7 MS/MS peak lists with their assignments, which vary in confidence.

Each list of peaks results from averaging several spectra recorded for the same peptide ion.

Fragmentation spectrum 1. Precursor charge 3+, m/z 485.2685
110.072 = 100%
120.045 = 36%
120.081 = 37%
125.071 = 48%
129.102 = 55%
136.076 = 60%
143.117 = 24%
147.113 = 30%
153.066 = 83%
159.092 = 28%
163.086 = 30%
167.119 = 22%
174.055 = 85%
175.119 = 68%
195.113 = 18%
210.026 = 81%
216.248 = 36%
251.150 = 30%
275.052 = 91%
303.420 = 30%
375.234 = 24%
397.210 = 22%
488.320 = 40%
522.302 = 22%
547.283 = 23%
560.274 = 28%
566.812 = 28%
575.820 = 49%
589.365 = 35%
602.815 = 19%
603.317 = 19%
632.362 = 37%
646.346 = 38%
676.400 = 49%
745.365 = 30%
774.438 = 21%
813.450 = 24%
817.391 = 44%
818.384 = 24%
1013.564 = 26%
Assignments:
175.12 y1 +R
375.23 y3 +LS
488.32 y4 +L
589.37 y5 +T
676.40 y6 +S
813.45 y7 +H
1013.56 y9 +SL
575.82 y10^2 +H
632.36 y11^2 +L
566.81 y10-H2O^2
163.09 a1
110.07 imm H
159.09 imm W
Hits:
#1 W(kyn)LHSLHSTLLSR [99%]

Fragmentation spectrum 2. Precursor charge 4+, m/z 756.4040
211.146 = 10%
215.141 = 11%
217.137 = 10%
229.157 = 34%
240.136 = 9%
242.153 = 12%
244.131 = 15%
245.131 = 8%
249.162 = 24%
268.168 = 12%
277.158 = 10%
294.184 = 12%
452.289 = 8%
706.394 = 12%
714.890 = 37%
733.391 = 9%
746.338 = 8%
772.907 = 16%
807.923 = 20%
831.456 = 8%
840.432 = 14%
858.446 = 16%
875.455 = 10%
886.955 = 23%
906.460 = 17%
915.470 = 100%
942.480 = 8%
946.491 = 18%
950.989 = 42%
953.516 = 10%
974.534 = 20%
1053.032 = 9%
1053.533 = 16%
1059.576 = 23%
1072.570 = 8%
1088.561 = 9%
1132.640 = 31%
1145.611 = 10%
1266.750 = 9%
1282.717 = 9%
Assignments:
831.46 y7
946.49 y8 +D
1059.58 y9 +I
706.39 y13^2
Hits:
#1 SQAIEGLVK(cm)ANDIDVPAALIDSEIDVLR [60%]

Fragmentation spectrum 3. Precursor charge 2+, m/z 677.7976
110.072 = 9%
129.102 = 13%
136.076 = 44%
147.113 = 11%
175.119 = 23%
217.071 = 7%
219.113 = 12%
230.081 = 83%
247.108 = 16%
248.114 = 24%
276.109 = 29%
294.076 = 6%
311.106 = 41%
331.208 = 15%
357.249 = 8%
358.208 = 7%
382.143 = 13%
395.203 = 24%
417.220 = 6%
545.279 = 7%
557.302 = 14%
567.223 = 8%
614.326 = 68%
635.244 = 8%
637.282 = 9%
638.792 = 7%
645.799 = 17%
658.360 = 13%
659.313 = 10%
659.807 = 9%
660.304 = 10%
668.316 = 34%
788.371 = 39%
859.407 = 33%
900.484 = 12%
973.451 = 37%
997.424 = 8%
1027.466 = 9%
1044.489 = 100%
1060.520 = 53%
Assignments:
175.12 y1 +R
331.21 y3 +GV
557.30 y5 +PE
614.33 y6 +G
788.37 y7 +M(carb)
859.41 y8 +A
973.45 y9 +N
1044.49 y10 +A
311.11 b2 +YM(ox)
382.14 b3 +A
567.22 b5 +NA
1027.47 y10-NH3
247.11 b2-CH4SO
645.80 precursor-CH4SO^2
136.08 imm Y
Hits:
#1 YM(ox)ANAM(carb)GPEGVR [99%]

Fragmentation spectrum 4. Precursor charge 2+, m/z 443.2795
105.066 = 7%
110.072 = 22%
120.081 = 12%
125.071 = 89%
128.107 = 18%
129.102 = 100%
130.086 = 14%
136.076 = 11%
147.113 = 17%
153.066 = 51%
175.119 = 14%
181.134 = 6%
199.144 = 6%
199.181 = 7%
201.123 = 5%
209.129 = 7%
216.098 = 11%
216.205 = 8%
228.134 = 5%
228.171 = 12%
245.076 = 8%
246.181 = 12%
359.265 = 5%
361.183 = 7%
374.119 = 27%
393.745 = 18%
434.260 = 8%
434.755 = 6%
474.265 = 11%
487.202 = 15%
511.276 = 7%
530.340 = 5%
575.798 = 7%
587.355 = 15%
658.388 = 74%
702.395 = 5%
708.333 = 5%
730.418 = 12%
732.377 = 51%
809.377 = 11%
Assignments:
175.12 y1 +R
361.18 y3 +GE
474.27 y4 +L
587.36 y5 +L
658.39 y6 +A
393.75 y7^2 +K
228.17 b2 +VK
Hits:
#1 VKALLGER [99%]

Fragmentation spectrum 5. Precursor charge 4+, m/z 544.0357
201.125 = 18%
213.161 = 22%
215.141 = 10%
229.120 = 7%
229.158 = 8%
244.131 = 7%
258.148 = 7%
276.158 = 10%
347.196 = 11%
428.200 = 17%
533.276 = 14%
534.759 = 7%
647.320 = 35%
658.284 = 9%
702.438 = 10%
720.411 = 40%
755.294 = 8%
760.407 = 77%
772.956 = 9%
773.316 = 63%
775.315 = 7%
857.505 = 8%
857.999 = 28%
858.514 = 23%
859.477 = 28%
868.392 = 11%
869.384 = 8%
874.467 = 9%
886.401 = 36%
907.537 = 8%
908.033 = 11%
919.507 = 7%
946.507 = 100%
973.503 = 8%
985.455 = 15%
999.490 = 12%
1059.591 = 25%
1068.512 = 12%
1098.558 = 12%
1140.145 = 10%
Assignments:
276.16 y2 +EK
347.20 y3 +A
533.28 y4 +W
647.32 y5 +N
760.41 y6 +I
859.48 y7 +V
946.51 y8 +S
1059.59 y9 +I
213.16 b2 +LV
258.15 y2-H2O
201.13 IS internal
229.12 DI internal
Hits:
#1 LVPAM(ox)QTEDIISVINWAEK [98%]

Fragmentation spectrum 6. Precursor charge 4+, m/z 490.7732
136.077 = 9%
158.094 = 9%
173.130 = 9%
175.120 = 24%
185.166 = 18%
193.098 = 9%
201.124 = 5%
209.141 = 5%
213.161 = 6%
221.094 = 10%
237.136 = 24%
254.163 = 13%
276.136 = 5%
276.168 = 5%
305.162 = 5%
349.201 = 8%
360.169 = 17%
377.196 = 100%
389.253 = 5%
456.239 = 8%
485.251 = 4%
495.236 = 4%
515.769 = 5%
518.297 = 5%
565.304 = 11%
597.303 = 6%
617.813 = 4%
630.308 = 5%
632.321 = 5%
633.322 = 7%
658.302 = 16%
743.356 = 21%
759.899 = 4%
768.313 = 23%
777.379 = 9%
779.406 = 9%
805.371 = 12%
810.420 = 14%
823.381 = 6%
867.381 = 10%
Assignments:
175.12 y1 +R
276.17 y2 +T
389.25 y3 +L
518.30 y4 +E
633.32 y5 +D
759.90 y13^2
810.42 y14^2 +T
213.16 b2 +VI
158.09 y1-NH3
185.17 a2
Hits:
#1 VIKTGELTRTEVDELTR [99%]

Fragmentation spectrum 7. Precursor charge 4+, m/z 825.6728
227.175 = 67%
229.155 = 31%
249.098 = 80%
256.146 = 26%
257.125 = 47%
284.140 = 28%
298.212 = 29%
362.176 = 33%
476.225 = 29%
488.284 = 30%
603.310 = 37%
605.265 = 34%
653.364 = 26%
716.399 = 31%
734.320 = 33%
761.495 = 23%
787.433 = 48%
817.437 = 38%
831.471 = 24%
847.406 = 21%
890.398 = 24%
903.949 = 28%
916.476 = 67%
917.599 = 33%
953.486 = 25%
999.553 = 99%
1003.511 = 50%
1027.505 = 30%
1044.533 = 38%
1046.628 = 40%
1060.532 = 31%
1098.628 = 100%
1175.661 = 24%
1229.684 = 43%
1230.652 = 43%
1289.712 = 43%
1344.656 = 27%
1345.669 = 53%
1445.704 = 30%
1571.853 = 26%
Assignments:
488.28 y4
603.31 y5 +D
716.40 y6 +L
787.43 y7 +A
916.48 y8 +E
1044.53 y9 +Q
1344.66 y11 +NW
1445.70 y12 +T
227.18 b2 +IL
298.21 b3 +A
1229.68 b12
1571.85 b15 +VDQ
1027.51 y9-NH3
Hits:
#1 ILAVVPHGEIEAVDQPWTNWQEALDNVQK [90%]

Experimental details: Organism: Escherichia coli. The experiment used HCD for fragmentation.